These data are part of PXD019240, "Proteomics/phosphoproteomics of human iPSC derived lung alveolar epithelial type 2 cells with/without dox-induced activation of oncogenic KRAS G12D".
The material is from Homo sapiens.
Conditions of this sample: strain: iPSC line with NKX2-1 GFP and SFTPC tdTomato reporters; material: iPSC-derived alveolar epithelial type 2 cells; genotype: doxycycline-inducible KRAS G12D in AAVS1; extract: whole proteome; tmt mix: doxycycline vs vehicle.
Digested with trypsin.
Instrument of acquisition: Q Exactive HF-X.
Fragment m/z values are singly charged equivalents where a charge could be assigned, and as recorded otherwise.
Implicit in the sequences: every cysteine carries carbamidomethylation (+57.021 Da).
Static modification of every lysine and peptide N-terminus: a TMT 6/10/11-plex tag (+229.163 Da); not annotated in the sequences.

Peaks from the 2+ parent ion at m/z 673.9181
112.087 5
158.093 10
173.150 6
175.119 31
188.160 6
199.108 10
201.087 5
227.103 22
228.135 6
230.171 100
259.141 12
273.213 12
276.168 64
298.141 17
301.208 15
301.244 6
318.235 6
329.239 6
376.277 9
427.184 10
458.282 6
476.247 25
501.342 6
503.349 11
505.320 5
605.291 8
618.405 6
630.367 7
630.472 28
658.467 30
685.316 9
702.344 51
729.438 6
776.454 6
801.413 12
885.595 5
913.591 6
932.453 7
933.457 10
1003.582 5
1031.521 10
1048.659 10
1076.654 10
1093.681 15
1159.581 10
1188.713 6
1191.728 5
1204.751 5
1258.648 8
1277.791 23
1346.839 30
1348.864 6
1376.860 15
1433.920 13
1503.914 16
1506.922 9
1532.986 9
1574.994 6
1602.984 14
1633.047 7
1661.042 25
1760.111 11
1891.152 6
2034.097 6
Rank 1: VEATVIEK
Assignment confidence: high
Modifications: only the fixed ones
Formula: C55[13C]8H109N11[15N]2O18
Monoisotopic mass: 1345.8223 Da
Intensity explained: 21%
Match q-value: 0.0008
Protein match: Large ribosomal subunit protein bL21m (MRPL21, Q7Z2W9)
Position in protein: 156-163
Protein's organism: Homo sapiens
Identified fragments: 376.277 = y_1, 505.320 = y_2, 618.405 = y_3, 329.239 = b_1, 458.282 = b_2, 630.367 = b_4, 729.438 = b_5, 301.244 = a_1, 1346.839 = precursor, 230.171 = intact tag